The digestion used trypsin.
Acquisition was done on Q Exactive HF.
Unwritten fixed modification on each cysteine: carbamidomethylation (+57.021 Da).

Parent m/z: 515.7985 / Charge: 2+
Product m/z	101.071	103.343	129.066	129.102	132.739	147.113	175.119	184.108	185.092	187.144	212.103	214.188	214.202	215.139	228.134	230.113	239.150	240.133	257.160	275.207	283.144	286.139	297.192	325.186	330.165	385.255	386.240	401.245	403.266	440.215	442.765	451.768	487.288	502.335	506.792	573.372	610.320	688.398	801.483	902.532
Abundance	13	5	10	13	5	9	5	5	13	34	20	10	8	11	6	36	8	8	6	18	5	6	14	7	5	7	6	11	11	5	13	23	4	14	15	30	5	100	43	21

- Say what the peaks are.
  147.11 [y1 +K]; 275.21 [y2 +K]; 403.27 [y3 +Q]; 502.34 [y4 +V]; 573.37 [y5 +A]; 688.40 [y6 +D]; 801.48 [y7 +L]; 401.25 [y7^2]; 902.53 [y8 +T]; 451.77 [y8^2]; 487.29 [y9^2 +A]; 129.07 [b2 +GA]; 230.11 [b3 +T]; 129.10 [y1-H2O]; 385.26 [y3-H2O]; 386.24 [y3-NH3]; 442.77 [y8-H2O^2]; 212.10 [b3-H2O]; 325.19 [b4-H2O]; 440.22 [b5-H2O]; 610.32 [b7-H2O]; 101.07 [a2]; 506.79 [precursor-H2O^2]; 187.14 [internal TL-CO]; 215.14 [internal TL]; 228.13 [internal VQ]; 257.16 [internal QK]; 286.14 [internal DAV]; 330.17 [internal TLD]

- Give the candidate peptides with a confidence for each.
  GATLDAVQKK, probability 0.99

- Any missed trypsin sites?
  After K9; 1 in total.